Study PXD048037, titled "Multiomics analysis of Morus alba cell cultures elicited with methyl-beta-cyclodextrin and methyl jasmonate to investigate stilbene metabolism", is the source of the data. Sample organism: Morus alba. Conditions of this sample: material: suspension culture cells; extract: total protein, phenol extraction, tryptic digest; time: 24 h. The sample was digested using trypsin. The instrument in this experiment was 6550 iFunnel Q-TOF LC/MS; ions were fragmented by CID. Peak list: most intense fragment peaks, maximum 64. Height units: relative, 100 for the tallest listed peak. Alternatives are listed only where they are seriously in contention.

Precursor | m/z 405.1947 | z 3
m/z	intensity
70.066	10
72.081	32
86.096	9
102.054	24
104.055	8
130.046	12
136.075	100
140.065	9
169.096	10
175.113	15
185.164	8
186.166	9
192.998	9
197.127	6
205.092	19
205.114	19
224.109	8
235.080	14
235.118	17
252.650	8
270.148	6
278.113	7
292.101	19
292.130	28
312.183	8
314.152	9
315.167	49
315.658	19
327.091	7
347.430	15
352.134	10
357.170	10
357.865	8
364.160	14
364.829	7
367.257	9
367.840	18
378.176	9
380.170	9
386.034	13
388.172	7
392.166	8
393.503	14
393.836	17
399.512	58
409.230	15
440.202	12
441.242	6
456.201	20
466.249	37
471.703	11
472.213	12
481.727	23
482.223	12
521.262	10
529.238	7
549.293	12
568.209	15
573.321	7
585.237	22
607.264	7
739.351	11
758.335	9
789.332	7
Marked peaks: 312.18 y2 +HR, 409.23 y3 +P, 466.25 y4 +G, 315.17 y5^2+ +Y, 481.73 y8^2+ +GFE, 456.20 b4, 585.24 b5 +E, 235.08 b2-NH3, 292.10 b3-NH3, 568.21 b5-NH3, 399.51 precursor-NH3^3+, 70.07 Imm-P, 102.05 Imm-E, 136.08 Imm-Y
Leading candidate: NHGFEYGPHR (confidence 90%)
Chemical formula: C54H72N18O15 | Calculated mass: 1212.5425 Da | Precursor mass error: +16.3 ppm | Share of listed intensity explained: 42% | Backbone bonds with an ion: 6 of 9 | Protein: DUF642 domain-containing protein (L484_003208, W9RT32) | Protein positions: 207-216 | Observed mass: 1212.562 Da